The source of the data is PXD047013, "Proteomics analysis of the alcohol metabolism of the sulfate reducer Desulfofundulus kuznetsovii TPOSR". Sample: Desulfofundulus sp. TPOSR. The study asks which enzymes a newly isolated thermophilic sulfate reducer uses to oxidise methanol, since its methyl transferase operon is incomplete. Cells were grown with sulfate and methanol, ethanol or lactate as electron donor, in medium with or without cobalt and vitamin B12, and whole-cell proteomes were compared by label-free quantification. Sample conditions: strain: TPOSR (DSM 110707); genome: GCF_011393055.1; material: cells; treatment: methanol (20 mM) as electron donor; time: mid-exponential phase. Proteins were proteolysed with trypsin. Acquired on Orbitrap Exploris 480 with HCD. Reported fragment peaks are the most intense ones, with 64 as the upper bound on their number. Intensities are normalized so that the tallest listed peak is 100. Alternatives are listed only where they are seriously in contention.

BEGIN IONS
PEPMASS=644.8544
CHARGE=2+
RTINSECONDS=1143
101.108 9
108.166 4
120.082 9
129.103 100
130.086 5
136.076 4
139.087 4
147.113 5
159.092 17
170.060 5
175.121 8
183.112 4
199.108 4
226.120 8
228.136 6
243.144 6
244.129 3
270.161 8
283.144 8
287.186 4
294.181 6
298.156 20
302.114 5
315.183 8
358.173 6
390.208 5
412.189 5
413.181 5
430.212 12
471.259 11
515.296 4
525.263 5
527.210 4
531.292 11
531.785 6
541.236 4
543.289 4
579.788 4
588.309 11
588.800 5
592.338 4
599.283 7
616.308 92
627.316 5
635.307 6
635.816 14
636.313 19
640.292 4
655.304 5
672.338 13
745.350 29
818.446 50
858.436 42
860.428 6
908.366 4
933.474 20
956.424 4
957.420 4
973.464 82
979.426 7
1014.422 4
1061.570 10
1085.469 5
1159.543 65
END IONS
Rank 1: INKDPEANIFK
Certainty: confident, 99%
Modifications: none; Chemical formula: C58H93N15O18; Calculated mass: 1287.6823 Da; Error: +9.3 ppm; Cleavages seen: 6 of 10; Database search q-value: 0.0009; Specificity: one end was not made by the enzyme; Residues whose order the peaks leave open: P5-I9
Ion assignments:
101.108 → imm K
120.082 → imm F
129.103 → y1-H2O
130.086 → y1-NH3
147.113 → y1
228.136 → b2
294.181 → y2
471.259 → b4
531.292 → y9++
588.309 → y10++
818.446 → y7
933.474 → y8
1061.570 → y9